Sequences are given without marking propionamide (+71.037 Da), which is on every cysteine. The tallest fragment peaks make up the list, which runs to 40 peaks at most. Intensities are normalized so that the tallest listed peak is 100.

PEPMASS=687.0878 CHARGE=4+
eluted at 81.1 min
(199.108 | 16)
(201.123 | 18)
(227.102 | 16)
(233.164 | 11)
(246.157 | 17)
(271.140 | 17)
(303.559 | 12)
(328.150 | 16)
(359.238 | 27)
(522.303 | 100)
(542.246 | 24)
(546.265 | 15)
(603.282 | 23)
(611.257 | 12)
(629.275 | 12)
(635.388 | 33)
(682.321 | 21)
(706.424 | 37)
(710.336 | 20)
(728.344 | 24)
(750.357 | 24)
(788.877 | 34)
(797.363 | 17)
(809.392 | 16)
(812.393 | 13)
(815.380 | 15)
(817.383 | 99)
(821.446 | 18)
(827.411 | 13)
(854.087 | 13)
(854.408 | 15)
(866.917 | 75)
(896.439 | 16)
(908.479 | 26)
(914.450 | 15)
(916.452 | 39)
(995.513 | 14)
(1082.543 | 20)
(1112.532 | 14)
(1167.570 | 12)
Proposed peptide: not identified
Observed mass: 2744.322 Da

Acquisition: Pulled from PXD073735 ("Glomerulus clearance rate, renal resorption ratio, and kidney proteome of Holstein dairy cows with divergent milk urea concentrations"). The specimen is from Bos taurus. Experimental condition: strain: German Holstein; material: kidney cortex and medulla; medium: total mixed ration, 15% crude protein. The digest was prepared with trypsin. The peptides were measured on Q Exactive HF.